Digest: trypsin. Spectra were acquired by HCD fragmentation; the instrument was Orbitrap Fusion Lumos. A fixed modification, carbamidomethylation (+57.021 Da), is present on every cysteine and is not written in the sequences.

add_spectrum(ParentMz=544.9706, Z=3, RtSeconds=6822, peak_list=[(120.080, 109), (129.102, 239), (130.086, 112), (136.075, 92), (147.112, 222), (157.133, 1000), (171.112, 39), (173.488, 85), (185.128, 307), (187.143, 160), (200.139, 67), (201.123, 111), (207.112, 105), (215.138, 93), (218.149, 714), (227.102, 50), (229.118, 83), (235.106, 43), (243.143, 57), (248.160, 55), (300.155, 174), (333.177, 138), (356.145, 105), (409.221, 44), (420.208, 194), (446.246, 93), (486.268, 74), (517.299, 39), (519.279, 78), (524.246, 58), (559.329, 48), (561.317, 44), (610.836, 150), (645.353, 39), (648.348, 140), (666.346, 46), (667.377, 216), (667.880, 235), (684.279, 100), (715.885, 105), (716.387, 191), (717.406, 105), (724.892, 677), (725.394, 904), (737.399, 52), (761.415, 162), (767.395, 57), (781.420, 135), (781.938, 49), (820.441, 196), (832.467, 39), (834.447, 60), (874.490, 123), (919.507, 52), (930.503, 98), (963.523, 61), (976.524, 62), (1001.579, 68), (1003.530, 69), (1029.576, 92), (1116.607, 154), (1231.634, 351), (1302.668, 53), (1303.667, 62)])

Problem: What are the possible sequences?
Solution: ALDLTRPVTFVSN[Deamidated]AK (confidence 0.99)

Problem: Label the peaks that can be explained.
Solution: 157.13 is a2 | 725.39 is y13^2+ isotope | 218.15 is y2 | 724.89 is y13^2+ | 185.13 is b2 | 129.10 is y1-H2O | 667.88 is y12^2+ isotope | 147.11 is y1 | 667.38 is y12^2+ | 420.21 is y4 | 716.39 is y13-NH3^2+ | 300.16 is b3 | 187.14 is int LT-CO | 610.84 is y11^2+ | 648.35 is y6-H2O | 333.18 is y3 | 781.42 is y14^2+ | 130.09 is y1-NH3 | 201.12 is y2-NH3 | 120.08 is immonium F | 715.89 is y13-H2O^2+ | 215.14 is int LT | 229.12 is int LD | 519.28 is y5 | 486.27 is int DLTR | 200.14 is y2-H2O | 963.52 is y9 | 767.40 is y7 | 666.35 is y6

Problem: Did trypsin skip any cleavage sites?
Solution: The peptide contains none.

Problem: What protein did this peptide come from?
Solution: Beta-glucuronidase (Gusb, P12265), residues 468 to 482.

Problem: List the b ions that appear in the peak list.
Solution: b2 and b3.